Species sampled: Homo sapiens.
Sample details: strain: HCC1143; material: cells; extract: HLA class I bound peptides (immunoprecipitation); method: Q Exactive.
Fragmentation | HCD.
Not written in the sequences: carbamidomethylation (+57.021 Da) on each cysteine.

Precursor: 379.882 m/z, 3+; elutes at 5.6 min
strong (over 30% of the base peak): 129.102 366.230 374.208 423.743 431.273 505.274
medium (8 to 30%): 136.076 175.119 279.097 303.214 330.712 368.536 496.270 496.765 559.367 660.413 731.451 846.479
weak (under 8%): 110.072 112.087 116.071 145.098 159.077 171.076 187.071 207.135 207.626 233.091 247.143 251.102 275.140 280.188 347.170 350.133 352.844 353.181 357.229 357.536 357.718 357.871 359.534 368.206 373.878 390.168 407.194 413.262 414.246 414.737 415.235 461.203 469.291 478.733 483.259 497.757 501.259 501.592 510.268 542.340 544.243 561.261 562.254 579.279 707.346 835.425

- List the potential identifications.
  KYDATKQKR (0.99)

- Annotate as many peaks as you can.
  y(1) (175.119); y(2) (303.214); y(3) (431.273); y(4) (559.367); y(4)^2 (280.188); y(5) (660.413); y(5)^2 (330.712); y(6) (731.451); y(6)^2 (366.230); y(7) (846.479); y(7)^2 (423.743); y(8)^2 (505.274); b(3) (407.194); b(5) (579.279); b(7) (835.425); y(3)-H2O (413.262); y(3)-NH3 (414.246); y(3)-NH3^2 (207.626); y(4)-NH3 (542.340); y(6)-NH3^2 (357.718); y(7)-H2O^2 (414.737); y(7)-NH3^2 (415.235); y(8)-H2O^2 (496.270); y(8)-NH3^2 (496.765); b(2)-NH3 (275.140); b(3)-NH3 (390.168); b(4)-NH3 (461.203); b(5)-H2O (561.261); b(5)-NH3 (562.254); prec-H2O^3 (373.878); prec-NH3^3 (374.208); int(DA-CO) (159.077); int(DA) (187.071); int(YD-CO) (251.102); int(YD) (279.097); int(YDA) (350.133); R-NH3 immonium (112.087); Y immonium (136.076)

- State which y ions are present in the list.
  y1, y2, y3, y4, y5, y6, y7 and y8.

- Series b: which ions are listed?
  b3, b5 and b7.

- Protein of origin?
  SWI/SNF-related matrix-associated actin-dependent regulator of chromatin subfamily D member 1 (SMARCD1, Q96GM5), residues 223 to 231.

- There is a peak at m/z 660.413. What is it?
  The peak at m/z 660.413 is assigned to y(5), which represents the last 5 residues (TKQKR), charge 1+.